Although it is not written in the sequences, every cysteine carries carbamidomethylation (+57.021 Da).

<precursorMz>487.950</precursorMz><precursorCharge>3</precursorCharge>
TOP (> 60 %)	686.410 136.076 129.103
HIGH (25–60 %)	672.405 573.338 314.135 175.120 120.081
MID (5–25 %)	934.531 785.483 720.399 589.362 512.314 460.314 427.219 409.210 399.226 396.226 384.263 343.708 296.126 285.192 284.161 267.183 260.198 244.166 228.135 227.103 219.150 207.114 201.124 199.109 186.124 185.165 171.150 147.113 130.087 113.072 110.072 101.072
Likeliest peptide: GKVVQYTPESILK
Probability correct: 99%
Mods: none; Elemental formula: C67H112N16O20; Calculated mass: 1460.8239 Da; Share of listed intensity explained: 58%; Backbone bonds with an ion: 9 of 12; Source protein: Eukaryotic translation initiation factor 3 subunit C (nip-1, Q7SBD4); Organism: Neurospora crassa
Marked peaks: 147.113 = y1 | 260.198 = y2 | 460.314 = y4 | 589.362 = y5 | 686.410 = y6 | 343.708 = y6²⁺ | 186.124 = b2 | 285.192 = b3 | 384.263 = b4 | 512.314 = b5 | 129.103 = y1-H2O | 130.087 = y1-NH3 | 267.183 = b3-H2O | 296.126 = PES-H2O internal | 314.135 = PES internal | 427.219 = PESI internal | 101.072 = imm(Q) | 136.076 = imm(Y)

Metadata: The sample originates from Neurospora crassa. Conditions of this sample: strain: FGSC 2489; genotype: wild type; medium: Vogel's salts, pre-grown on 2% sucrose; treatment: D-xylose; dose: 2 mM; time: 2 minute. Proteins were subjected to digestion with trypsin. MS/MS acquired on Q Exactive.